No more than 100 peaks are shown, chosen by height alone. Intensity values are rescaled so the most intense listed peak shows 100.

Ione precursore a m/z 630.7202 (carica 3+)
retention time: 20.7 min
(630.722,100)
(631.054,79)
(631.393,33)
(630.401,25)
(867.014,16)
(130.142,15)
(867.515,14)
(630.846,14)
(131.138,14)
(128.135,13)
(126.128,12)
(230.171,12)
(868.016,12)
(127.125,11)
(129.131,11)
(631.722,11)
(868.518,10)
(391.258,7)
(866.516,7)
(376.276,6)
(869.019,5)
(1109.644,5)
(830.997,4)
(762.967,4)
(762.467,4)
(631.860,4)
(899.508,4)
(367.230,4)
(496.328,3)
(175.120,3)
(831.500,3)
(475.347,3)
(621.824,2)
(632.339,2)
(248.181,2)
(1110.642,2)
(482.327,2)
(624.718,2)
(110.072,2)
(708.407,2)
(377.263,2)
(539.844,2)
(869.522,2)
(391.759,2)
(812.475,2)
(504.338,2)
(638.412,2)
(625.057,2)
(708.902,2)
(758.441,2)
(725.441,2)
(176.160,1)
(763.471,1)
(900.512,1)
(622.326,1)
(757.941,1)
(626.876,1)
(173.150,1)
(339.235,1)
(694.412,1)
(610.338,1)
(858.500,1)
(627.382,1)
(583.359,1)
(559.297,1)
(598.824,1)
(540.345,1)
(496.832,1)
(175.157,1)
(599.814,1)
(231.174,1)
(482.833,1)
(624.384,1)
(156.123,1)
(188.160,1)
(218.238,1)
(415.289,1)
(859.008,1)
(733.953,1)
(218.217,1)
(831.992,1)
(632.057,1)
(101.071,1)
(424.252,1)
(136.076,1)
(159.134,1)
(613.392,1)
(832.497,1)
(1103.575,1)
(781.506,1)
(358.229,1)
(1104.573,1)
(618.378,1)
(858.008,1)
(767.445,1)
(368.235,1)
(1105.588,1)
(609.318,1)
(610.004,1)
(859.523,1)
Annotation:
y1+ +K(+229.16) 376.276
y2+ +V 475.347
y3+ +Y 638.412
y4+ +S 725.441
y5+ +S 812.475
y6+ +S 899.508
y8+ +PI 1109.644
y9++ +K(+229.16) 733.953
y10++ +G 762.467
b1+ +(+229.16)-H 367.230
b2+ +G 424.252
b3+ +K(+229.16) 781.506
b3++ 391.258
b5++ +PI 496.328
b6++ +S 539.844
b7++ +S 583.359
b8++ +S 626.876
b9++ +Y 708.407
b10++ +V 757.941
a1+ 339.235
parent-H2O+++ 624.718
parent+++ 630.722
imm. H 110.072
imm. Y 136.076
intact tag 230.171
tag reporter 126.128
tag reporter 127.125
tag reporter 128.135
tag reporter 129.131
tag reporter 130.142
tag reporter 131.138
intact tag 13C 231.174
b1+ 13C 368.235
b3++ 13C 391.759
b5++ 13C 496.832
b6++ 13C 540.345
parent-H2O+++ 13C 625.057
b8++ 13C 627.382
parent+++ 13C 631.054
parent+++ 13C2 631.393
parent+++ 13C3 631.722
b10++ 13C 758.441
y10++ 13C 762.967
y10++ 13C2 763.471
y6+ 13C 900.512
y8+ 13C 1110.642
Ranked matches:
1) (+229.16)-HGK(+229.16)PISSSYVK(+229.16) (firm, 99%)
Modifications: a TMT 6/10/11-plex tag on the N-terminus, a TMT 6/10/11-plex tag on K3 and a TMT 6/10/11-plex tag on K11 | Formula: C78[13C]12H147N18[15N]3O22 | Calculated mass: 1889.1343 Da | Mass error: +2.4 ppm | Intensity explained: 70% | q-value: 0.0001 | Taxon: Rattus norvegicus | Precursor neutral mass: 1889.139 Da

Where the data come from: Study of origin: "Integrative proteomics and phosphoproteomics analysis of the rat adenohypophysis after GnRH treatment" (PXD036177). The sample analysed here came from Rattus norvegicus. Experimental condition: material: adenohypophysis; multiplexed conditions: negative control and GnRH (gonadorelin) treated. The sample was digested using trypsin. Acquisition: HCD on Q Exactive HF.